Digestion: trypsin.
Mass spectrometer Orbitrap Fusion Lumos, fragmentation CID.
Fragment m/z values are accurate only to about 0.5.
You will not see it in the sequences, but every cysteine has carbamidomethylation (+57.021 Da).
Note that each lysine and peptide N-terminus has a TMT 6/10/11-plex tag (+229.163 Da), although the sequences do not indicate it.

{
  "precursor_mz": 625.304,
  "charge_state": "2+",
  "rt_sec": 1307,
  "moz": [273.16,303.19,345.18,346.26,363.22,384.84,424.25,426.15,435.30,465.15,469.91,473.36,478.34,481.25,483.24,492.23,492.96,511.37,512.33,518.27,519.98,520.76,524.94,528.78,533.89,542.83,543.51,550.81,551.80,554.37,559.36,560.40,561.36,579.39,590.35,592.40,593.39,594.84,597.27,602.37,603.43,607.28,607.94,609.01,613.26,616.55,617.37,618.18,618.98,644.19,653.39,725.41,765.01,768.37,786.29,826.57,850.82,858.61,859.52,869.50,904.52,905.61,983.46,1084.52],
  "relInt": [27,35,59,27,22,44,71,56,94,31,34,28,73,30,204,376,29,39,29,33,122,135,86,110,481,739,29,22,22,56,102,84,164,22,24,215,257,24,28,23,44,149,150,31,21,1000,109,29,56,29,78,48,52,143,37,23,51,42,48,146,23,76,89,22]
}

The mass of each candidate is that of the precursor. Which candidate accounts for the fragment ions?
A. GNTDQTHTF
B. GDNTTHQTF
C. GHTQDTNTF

Candidate C. Matching b and y ions: 5 for A, 6 for B and 14 for C.

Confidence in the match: confident
Fragment ions:
- 616.55: precursor-H2O++
- 542.83: b8++
- 533.89: b8-H2O++
- 492.23: b7++
- 869.50: b6
- 768.37: b5
- 435.30: b6++
- 983.46: b7
- 653.39: b4
- 424.25: b2
- 725.41: y6
- 465.15: y4-NH3
- 597.27: y5
- 1084.52: b8
- 363.22: y3-H2O